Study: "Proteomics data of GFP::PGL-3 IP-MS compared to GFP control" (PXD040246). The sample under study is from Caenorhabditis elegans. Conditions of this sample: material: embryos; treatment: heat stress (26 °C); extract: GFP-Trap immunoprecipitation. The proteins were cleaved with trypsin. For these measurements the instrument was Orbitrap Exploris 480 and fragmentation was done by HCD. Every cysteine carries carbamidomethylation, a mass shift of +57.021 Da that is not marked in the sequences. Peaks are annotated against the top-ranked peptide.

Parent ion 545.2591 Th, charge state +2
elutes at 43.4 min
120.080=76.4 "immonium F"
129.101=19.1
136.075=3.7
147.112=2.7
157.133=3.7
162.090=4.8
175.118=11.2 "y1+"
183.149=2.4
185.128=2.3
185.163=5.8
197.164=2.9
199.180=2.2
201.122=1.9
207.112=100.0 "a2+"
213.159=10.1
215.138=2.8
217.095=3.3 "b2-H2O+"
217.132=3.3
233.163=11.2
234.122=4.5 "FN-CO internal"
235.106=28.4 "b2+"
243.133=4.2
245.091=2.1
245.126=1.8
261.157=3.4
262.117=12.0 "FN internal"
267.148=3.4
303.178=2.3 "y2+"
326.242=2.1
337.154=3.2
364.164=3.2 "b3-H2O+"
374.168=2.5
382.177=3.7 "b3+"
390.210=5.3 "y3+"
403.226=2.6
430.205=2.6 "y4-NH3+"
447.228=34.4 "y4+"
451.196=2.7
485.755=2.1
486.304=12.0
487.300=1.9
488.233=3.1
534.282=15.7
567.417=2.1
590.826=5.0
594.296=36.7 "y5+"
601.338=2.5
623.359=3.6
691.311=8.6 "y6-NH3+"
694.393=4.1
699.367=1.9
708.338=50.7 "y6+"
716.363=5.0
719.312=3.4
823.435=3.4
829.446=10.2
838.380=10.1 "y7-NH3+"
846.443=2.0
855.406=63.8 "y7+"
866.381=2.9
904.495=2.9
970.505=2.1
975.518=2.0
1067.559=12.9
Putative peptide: SFFNFGSQR
Est. probability: 99%
Mods: none
Chemical formula: C50H68N14O14
Backbone bonds with an ion: 7 of 8
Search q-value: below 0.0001
Neutral mass: 1088.504 Da